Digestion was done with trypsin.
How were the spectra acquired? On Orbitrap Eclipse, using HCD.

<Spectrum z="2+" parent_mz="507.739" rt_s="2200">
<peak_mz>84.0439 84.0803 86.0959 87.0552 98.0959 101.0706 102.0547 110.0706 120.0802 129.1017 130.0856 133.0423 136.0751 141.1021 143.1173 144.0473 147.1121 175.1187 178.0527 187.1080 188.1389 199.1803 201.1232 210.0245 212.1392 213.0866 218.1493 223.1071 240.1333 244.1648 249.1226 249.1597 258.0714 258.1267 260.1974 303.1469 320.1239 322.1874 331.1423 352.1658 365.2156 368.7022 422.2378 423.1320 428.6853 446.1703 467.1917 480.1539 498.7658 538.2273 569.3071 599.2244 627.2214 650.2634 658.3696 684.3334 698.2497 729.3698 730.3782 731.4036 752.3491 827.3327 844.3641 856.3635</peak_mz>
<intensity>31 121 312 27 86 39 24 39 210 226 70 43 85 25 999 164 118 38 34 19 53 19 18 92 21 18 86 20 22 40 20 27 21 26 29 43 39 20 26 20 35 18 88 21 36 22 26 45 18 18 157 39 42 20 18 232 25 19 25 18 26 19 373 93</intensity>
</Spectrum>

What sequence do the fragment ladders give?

The neutral mass is 1013.463 Da for the 2+ precursor at m/z 507.739.

y ladder, starting at 19.018 for water plus a proton, read from the C-terminus:
y1 147.1121: +128.0943 = K
y2 218.1493: +71.0372 = A
y3 365.2156: +147.0663 = F
y4 422.2378: +57.0222 = G
y5 569.3071: +147.0693 = F
y6 684.3334: +115.0263 = D
y7 844.3641: +160.0307 = C(+57.02)
Remainder from the last y ion to MH+: 170.11 = L/I with the terminal +57.02

b ladder as read from the N-terminus, with a proton (1.007) as the base:
b(n) 331.1423: +330.1350 = a gap, not read here
b(n) 446.1703: +115.0280 = D
b(n) 650.2634: +204.0931 = a gap, perhaps F + G
Step from the last b ion to MH+ less water: 346.20 = a gap, not read here

The spectrum matches [+57.0215]-IC[+57.0215]DFGFAK, whose calculated mass is 1013.464 Da. The masses do not tell L from I, so that choice is not read from the ladders.

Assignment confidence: 85%
Ions assigned: 143.1173 = a1, 844.3641 = y7, 86.0959 = immonium L/I, 684.3334 = y6, 129.1017 = y1-H2O, 120.0802 = immonium F, 569.3071 = y5, 84.0803 = immonium K-NH3, 147.1121 = y1, 422.2378 = y4, 218.1493 = y2, 130.0856 = y1-NH3, 480.1539 = internal C[+57.0215]DFG, 303.1469 = a2, 133.0423 = immonium C(cam), 320.1239 = internal DFG, 365.2156 = y3, 331.1423 = b2, 467.1917 = internal DFGF, 446.1703 = b3, 423.1320 = internal C[+57.0215]DF, 352.1658 = internal FGF, 650.2634 = b5, 827.3327 = y7-NH3, 201.1232 = y2-NH3